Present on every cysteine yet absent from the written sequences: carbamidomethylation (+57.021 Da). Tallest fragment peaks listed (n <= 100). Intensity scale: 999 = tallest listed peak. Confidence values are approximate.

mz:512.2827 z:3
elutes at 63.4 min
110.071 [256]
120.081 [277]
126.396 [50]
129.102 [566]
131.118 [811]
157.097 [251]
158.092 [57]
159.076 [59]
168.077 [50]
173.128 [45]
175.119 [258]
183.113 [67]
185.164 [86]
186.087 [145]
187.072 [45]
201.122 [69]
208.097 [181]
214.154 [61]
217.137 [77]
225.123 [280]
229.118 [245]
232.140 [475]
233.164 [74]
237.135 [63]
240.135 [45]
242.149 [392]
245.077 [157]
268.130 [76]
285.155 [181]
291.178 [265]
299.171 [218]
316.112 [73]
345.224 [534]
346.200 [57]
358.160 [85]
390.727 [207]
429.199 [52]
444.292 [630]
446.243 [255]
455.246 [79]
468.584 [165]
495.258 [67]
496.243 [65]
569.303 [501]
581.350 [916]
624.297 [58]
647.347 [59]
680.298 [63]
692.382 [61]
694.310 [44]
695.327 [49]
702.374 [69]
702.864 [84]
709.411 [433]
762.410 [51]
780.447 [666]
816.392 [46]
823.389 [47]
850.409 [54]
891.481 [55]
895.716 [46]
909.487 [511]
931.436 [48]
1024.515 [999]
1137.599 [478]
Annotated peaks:
ion	m/z
y9	1024.515
y5	581.350
y7	780.447
y4	444.292
int(GV-CO)	129.102
y3	345.224
y8	909.487
y10^2	569.303
y10	1137.599
y2	232.140
y6	709.411
b2	242.149
b2-NH3	225.123
y5^2	291.178
y1	175.119
H immonium	110.071
y8-H2O^2	446.243
int(GV)	157.097
int(LD)	229.118
b3	299.171
y7^2	390.727
int(QGV)	285.155
int(DE)	245.077
int(QG)	186.087
int(LDE)	358.160
y13-NH3^2	702.864
y8^2	455.246
int(DEA)	316.112
y13-H2O^2	702.374
int(LD-CO)	201.122
int(HV)	237.135
y6-NH3	692.382
a2	214.154
y12^2	647.347
y1-NH3	158.092
y8-H2O	891.481
int(LDEA)	429.199
Sequence: IQGVLDEAQHVLGR
Est. probability: 0.99
PTMs: none
Elemental formula: C66H111N21O21
Mass error: -0.0 ppm
Explained intensity: 79%
Protein's organism: Dreissena polymorpha
Measured neutral mass: 1533.826 Da
Residues the ladder does not order: I1-Q2

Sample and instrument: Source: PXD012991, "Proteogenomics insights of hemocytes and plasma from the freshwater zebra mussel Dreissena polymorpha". The sample originates from Dreissena polymorpha. The peptides come from proteins digested with trypsin. What were the spectra measured on? Q Exactive.